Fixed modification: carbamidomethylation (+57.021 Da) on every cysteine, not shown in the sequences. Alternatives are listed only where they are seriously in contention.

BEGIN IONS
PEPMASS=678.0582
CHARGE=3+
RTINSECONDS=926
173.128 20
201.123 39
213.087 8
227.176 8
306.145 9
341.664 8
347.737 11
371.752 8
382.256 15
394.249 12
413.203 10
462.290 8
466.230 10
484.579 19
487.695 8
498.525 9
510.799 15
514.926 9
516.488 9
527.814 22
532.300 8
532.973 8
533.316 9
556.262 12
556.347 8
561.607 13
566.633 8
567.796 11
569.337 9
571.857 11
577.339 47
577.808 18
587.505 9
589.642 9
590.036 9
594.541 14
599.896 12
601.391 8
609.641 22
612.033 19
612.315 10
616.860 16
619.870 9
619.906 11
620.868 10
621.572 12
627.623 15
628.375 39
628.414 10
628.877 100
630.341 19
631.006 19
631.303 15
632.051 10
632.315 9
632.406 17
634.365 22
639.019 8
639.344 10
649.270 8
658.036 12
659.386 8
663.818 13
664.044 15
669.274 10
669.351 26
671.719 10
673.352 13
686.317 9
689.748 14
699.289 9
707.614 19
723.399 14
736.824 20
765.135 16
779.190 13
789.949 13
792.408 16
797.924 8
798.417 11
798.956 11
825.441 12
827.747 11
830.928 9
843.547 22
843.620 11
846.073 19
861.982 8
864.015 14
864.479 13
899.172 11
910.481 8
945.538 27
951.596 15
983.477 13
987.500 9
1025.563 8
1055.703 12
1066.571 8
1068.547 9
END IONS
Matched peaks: no ion series assigned
Proposed sequence: no confident match
Precursor neutral mass: 2031.153 Da

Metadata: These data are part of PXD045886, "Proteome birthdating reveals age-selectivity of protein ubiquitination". Sample species: Homo sapiens. The sample: treatment: vehicle (DMSO). The proteins underwent trypsin digestion. Data were collected with HCD fragmentation on Orbitrap Fusion Lumos.